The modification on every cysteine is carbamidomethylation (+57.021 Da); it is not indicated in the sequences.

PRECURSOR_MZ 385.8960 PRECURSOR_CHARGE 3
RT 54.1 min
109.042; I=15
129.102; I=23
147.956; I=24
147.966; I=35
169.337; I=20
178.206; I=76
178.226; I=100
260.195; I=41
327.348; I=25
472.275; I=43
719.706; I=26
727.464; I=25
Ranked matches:
1. AGLSK[GG]LPDLK (60%)
2. none of these (40%)
Measured neutral mass: 1154.666 Da
Annotated peaks: 472.275 y4, 260.195 y2, 129.102 y1-H2O

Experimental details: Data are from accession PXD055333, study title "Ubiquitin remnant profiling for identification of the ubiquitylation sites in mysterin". Taxonomy: Homo sapiens. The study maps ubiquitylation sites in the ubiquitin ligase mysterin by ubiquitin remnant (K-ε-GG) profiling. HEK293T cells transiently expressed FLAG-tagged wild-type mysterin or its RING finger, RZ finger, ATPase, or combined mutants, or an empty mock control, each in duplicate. The sample: strain: HEK293T; material: cells; genotype: mysterin ATPase mutant (K2426A/K2775A) overexpression; extract: K-ε-GG ubiquitin remnant peptide enrichment. Proteolytic enzyme: trypsin. Instrument and fragmentation method: Orbitrap Fusion Lumos, HCD.